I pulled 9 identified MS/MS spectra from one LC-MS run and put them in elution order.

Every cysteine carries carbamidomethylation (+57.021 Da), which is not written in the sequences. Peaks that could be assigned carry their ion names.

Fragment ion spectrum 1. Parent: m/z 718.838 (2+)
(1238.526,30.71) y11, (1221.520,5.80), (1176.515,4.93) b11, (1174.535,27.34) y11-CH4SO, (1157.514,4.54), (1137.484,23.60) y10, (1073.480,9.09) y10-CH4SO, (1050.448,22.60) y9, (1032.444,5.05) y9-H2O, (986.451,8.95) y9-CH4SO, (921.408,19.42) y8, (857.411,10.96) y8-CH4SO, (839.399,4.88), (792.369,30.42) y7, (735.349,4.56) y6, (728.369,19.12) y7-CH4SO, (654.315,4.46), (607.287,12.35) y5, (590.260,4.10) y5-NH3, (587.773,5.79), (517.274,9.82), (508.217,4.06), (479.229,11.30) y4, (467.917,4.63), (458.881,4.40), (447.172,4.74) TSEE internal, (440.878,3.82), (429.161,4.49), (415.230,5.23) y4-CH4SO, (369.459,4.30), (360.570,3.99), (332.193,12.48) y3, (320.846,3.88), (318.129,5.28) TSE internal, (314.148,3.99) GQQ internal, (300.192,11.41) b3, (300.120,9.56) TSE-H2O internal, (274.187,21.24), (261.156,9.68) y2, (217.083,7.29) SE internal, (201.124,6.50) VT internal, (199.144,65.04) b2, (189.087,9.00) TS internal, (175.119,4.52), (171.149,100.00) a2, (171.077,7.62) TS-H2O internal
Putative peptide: VVTSEEGQQM[+15.9949]ANK (confidence 0.99)
Modified residues: oxidation on M10
Share of listed intensity explained: 84%
Residues whose order the peaks leave open: N12-K13

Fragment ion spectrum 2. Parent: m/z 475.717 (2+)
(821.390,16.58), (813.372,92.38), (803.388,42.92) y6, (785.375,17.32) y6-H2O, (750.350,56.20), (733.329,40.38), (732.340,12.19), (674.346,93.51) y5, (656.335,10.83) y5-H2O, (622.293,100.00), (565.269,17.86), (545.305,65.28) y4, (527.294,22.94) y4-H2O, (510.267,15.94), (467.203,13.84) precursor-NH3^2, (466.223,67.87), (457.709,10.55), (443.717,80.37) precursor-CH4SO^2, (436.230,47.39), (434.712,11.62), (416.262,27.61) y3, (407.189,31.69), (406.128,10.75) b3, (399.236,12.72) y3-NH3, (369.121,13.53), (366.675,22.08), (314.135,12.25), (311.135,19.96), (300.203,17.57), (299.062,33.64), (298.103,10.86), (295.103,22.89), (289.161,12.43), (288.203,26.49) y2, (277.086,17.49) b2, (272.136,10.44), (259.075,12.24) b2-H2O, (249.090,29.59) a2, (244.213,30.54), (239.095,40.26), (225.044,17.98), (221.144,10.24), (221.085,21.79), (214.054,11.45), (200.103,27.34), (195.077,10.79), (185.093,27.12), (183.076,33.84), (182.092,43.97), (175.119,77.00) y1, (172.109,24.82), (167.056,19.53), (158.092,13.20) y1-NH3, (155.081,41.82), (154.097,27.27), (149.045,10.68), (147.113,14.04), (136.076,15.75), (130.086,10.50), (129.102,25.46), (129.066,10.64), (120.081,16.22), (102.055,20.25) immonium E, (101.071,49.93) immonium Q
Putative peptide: M[+15.9949]EEEQLR (confidence 0.99)
Modified residues: oxidation on M1
Share of listed intensity explained: 35%
Residues whose order the peaks leave open: none

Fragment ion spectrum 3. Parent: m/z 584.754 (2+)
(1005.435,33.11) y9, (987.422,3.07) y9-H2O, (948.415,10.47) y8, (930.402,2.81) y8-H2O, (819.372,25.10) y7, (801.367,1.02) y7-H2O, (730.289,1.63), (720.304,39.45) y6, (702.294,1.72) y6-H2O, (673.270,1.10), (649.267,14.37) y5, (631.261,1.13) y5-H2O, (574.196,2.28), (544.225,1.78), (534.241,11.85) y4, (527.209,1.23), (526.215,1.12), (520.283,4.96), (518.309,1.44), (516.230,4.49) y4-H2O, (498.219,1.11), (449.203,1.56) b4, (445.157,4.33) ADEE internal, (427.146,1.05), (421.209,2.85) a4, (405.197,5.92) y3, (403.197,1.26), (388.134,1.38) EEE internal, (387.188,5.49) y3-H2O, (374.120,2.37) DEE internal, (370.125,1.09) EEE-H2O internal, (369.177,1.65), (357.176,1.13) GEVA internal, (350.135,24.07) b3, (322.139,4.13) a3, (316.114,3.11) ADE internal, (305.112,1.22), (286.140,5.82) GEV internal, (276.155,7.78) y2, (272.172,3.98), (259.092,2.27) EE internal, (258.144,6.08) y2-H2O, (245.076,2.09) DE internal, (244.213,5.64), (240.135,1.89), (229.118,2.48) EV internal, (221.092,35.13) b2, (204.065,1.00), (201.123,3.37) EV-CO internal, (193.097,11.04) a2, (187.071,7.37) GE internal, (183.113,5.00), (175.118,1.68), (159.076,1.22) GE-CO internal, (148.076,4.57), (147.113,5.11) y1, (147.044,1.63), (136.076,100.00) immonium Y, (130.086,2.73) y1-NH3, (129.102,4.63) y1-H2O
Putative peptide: YGEVADEEEK (confidence 0.99)
Modified residues: none
Share of listed intensity explained: 90%
Residues whose order the peaks leave open: none

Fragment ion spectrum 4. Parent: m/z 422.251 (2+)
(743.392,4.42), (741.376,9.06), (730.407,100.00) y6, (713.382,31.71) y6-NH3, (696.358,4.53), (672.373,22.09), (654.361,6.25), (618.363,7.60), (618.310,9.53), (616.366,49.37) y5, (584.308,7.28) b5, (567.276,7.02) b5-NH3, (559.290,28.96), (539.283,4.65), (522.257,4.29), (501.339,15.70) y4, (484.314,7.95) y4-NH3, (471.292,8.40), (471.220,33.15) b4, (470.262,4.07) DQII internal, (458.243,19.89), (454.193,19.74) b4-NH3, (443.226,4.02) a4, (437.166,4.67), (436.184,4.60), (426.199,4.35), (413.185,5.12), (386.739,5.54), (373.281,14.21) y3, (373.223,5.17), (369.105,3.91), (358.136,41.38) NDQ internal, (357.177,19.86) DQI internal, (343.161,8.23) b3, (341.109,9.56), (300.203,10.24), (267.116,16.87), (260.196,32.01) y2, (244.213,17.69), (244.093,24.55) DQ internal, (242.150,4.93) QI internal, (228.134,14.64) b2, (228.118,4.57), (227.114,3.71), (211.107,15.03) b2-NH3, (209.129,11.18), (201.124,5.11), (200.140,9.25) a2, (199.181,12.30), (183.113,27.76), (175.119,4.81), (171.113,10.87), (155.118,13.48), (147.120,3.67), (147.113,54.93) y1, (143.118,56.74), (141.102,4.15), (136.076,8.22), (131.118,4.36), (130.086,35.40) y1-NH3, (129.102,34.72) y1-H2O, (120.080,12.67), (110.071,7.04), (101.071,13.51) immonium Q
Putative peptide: LNDQIIK (confidence 0.99)
Modified residues: none
Share of listed intensity explained: 60%
Residues whose order the peaks leave open: none

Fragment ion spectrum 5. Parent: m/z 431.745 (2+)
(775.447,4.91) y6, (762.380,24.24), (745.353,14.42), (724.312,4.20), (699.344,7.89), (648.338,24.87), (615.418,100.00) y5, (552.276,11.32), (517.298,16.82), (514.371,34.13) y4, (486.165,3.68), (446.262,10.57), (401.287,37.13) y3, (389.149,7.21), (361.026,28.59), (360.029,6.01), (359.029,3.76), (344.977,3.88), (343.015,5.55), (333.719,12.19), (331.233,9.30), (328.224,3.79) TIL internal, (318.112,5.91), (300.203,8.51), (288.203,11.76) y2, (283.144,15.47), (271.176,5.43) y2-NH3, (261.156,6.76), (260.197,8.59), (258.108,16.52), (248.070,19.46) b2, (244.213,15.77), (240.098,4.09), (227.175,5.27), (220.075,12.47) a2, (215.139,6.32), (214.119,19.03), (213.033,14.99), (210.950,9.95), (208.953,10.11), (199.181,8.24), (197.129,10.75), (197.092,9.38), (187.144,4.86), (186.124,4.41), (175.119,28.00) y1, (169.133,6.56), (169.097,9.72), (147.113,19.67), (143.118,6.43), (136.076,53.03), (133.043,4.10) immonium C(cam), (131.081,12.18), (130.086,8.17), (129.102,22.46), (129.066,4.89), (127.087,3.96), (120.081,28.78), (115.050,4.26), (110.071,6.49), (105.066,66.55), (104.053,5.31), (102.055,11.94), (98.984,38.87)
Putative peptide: SCTILIR (confidence 0.99)
Modified residues: only the fixed ones
Share of listed intensity explained: 27%
Residues whose order the peaks leave open: none
Looks chimeric with: VNMADALK, charge 2, m/z 431.23; its peaks: y1 = 147.113; b2 = 214.119; y2 = 260.197; y3 = 331.233; y4 = 446.262; y5 = 517.298; y6 = 648.338; y7 = 762.380

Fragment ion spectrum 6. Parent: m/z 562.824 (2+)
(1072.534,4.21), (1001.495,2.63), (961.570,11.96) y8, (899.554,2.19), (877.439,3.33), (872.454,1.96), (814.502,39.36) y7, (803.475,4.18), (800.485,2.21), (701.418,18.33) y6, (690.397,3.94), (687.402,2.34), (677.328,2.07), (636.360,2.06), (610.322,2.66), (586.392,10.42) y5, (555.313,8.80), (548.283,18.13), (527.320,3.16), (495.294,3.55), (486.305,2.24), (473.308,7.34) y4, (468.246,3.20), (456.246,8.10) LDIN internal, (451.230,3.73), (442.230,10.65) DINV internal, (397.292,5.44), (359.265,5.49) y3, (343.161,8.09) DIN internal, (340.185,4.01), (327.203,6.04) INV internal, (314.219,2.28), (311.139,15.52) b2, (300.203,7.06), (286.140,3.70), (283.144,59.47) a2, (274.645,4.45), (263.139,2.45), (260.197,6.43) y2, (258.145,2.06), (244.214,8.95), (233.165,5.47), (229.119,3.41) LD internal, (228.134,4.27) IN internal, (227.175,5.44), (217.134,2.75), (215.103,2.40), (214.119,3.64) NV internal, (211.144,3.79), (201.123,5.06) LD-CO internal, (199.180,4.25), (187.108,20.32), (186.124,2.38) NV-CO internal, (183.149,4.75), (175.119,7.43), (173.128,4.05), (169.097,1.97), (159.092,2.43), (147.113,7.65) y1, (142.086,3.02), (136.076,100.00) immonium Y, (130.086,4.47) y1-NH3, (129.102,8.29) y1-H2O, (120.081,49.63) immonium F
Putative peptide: YFLDINVLK (confidence 0.99)
Modified residues: none
Share of listed intensity explained: 68%
Residues whose order the peaks leave open: none

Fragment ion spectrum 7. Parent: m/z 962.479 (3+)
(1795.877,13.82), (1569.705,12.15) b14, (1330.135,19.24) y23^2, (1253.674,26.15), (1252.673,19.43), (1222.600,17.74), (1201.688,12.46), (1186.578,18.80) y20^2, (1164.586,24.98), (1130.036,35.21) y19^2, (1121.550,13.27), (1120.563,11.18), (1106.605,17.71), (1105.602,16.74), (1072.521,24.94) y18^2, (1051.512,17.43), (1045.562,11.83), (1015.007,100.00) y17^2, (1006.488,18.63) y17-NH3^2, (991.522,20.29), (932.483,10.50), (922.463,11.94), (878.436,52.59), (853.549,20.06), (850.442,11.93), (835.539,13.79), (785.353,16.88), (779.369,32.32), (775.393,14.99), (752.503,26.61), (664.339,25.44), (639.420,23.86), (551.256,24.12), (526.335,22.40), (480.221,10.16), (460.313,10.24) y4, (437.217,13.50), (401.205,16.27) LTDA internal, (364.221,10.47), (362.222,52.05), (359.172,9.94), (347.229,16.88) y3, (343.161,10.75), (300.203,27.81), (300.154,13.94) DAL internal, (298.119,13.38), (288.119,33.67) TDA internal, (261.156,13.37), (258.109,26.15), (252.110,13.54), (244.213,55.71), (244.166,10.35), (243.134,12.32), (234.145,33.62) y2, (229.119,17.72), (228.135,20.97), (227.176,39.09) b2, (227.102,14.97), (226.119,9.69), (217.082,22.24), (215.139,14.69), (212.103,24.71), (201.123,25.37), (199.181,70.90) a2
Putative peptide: LLTDALDDPELDEETRNQIEDLISK (confidence 0.90)
Modified residues: none
Share of listed intensity explained: 33%
Residues whose order the peaks leave open: T3-A5, P9-E14, T15-D21, S24-K25

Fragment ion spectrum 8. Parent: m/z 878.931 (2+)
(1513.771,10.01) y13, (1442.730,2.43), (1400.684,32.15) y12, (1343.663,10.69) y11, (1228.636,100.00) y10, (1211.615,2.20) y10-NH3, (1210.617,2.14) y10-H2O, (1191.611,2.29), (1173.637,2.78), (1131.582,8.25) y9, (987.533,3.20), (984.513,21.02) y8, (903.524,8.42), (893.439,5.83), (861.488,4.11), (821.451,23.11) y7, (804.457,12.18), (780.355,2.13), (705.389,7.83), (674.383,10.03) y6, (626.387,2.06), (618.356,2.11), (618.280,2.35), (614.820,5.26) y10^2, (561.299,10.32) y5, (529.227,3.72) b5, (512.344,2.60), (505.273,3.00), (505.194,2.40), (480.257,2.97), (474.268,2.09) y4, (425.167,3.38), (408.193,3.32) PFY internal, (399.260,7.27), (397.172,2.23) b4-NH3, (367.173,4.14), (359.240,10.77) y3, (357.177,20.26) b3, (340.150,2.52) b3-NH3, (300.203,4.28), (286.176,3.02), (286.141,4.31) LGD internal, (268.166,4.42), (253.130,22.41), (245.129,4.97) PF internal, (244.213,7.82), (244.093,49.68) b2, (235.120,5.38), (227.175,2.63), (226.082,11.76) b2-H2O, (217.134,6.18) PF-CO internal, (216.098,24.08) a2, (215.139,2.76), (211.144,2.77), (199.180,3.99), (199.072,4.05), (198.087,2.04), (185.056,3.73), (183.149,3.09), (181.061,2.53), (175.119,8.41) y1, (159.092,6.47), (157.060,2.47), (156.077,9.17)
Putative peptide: NELGDPFYFISDALR (confidence 0.99)
Modified residues: none
Share of listed intensity explained: 69%
Residues whose order the peaks leave open: N1-E2, A13-L14

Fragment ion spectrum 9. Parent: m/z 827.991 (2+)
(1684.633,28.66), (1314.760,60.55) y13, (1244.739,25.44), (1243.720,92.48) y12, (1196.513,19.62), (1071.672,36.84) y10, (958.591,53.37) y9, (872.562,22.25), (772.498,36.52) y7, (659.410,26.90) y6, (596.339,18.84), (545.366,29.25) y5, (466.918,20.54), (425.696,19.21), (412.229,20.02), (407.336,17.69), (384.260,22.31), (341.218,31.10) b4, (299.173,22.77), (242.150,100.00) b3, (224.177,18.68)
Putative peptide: GAIVAGDISVLNTVVVK (confidence 0.99)
Modified residues: none
Share of listed intensity explained: 65%
Residues whose order the peaks leave open: G1-I3, G6-D7, S9-V10, T13-K17

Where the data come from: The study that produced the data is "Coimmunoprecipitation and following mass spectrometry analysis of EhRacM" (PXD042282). Sampled organism(s): Entamoeba histolytica HM-1:IMSS. Sample conditions: strain: HM-1:IMSS; material: trophozoites; genotype: empty vector (pEhEx-HA mock); treatment: DSP crosslinking; medium: BIS medium; extract: anti-HA co-immunoprecipitation eluate. The protease used was trypsin. Which instrument? Orbitrap Fusion Lumos.